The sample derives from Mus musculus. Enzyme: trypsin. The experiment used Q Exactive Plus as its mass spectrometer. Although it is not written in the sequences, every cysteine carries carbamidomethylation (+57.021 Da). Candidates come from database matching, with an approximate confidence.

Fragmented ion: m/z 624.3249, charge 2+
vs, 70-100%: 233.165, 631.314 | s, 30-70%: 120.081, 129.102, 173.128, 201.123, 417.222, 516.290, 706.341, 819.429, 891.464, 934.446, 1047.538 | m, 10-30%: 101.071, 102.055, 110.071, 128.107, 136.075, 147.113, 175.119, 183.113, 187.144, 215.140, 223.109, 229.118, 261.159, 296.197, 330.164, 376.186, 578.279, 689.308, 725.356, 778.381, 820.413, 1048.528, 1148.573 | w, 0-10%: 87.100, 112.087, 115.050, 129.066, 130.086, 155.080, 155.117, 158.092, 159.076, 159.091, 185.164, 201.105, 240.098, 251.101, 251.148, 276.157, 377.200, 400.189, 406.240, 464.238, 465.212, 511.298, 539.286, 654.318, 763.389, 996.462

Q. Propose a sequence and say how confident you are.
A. VTLDLQNSTEK (confidence 0.99)

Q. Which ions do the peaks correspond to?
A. 101.07: immonium Q | 102.06: immonium E | 129.10: y1-H2O | 130.09: y1-NH3 | 147.11: y1 | 173.13: a2 | 183.11: b2-H2O | 201.12: b2 | 276.16: y2 | 296.20: b3-H2O | 330.16: TLD internal | 377.20: y3 | 464.24: y4 | 578.28: y5 | 689.31: y6-NH3 | 706.34: y6 | 819.43: y7 | 934.45: y8 | 1047.54: y9 | 1148.57: y10

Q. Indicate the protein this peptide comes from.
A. Huntingtin (Htt, P42859), residues 1232 to 1242.

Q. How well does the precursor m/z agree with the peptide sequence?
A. That is an error of -4.2 ppm, since the calculated m/z is 624.3275.

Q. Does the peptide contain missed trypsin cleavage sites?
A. No missed cleavages.

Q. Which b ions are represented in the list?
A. b2.